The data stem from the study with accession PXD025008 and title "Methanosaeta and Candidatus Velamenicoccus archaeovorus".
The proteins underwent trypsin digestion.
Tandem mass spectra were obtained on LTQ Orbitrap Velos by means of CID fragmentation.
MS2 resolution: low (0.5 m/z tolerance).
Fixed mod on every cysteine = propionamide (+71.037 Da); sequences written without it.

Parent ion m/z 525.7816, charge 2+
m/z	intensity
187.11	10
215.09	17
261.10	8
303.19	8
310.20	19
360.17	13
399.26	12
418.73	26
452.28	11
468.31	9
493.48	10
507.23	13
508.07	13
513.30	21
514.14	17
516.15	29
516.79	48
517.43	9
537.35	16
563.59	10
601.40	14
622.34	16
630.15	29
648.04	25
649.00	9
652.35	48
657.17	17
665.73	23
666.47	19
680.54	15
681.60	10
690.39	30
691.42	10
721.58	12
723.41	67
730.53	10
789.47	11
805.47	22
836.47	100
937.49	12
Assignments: y3 303.19 | y5 537.35 | y6 652.35 | y7 723.41 | y8 836.47 | y8++ 418.73 | y9 937.49 | b2 215.09 | b4 399.26 | b6 601.40 | b8 805.47 | b3-H2O 310.20 | a2 187.11 | precursor-H2O++ 516.79
Possible sequences:
- ITIADSFGAR, 0.99
Chemical formula: C46H75N13O15
Error: -1.8 ppm
Matched intensity: 51%
Cleavages seen: 8 of 9
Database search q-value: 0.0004
Observed mass: 1049.549 Da